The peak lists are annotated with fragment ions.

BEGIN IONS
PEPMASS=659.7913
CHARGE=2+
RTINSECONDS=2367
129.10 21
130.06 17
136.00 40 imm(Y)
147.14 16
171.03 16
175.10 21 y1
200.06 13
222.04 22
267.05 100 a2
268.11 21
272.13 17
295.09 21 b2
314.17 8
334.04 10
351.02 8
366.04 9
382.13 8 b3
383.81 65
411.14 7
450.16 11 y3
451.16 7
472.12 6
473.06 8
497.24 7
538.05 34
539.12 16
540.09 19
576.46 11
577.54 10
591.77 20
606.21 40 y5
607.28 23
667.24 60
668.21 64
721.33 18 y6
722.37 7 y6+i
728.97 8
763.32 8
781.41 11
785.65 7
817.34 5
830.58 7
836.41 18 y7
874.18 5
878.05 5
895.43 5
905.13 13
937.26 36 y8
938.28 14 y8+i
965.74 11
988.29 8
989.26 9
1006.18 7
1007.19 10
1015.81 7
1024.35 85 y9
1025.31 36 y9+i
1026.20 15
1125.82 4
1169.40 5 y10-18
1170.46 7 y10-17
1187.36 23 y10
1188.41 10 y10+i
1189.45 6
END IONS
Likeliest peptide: MYSTDDGVQFR (0.99)
Modifications: none | Formula: C56H83N15O20S | Theoretical neutral mass: 1317.5660 Da | Precursor error: +1.6 ppm | Intensity explained: 42%

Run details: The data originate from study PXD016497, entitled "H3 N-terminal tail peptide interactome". Sampled organism(s): Xenopus laevis. Recorded for this sample: material: egg extract; extract: biotinylated H3.3 N-terminal tail peptide pull-down, streptavidin beads. Digested with trypsin. Data were collected with HCD fragmentation on Orbitrap Fusion. Fragment tolerance: 0.5 m/z.